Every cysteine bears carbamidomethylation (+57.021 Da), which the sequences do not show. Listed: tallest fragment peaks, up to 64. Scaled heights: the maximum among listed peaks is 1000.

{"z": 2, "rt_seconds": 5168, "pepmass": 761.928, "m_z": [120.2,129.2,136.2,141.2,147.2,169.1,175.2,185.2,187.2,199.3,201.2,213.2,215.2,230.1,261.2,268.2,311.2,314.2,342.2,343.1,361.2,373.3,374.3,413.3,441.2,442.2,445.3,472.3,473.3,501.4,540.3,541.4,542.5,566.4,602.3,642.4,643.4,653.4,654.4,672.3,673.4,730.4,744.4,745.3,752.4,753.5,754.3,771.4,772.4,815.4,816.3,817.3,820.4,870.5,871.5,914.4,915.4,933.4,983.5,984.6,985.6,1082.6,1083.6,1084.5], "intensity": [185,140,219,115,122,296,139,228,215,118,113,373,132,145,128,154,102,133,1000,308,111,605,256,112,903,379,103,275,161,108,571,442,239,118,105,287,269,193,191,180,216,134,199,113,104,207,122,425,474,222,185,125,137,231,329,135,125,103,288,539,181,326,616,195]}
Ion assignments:
- 175.2: y1
- 373.3: y3
- 472.3: y4
- 642.4: y6
- 771.4: y7
- 870.5: y8
- 983.5: y9
- 1082.6: y10
- 213.2: b2
- 342.2: b3
- 441.2: b4
- 540.3: b5
- 653.4: b6
- 752.4: b7
- 185.2: a2
- 314.2: a3
- 413.3: a4
Potential peptides:
1. [Delta:H(2)C(2)]-DAEVVLVEGLVPTR | 0.90
Mods: an acetaldehyde adduct on the N-terminus
Theoretical neutral mass: 1521.8403 Da
Intensity explained: 39%
Backbone bonds with an ion: 10 of 13
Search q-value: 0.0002

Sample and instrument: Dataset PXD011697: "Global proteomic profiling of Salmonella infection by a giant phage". Organism of origin: Salmonella phage SPN3US. The sample: material: cells; medium: M9CA medium with glucose. Proteins were cut into peptides with trypsin. Instrument | Orbitrap Fusion Lumos. Fragment masses are of low resolution, good to about 0.5 m/z.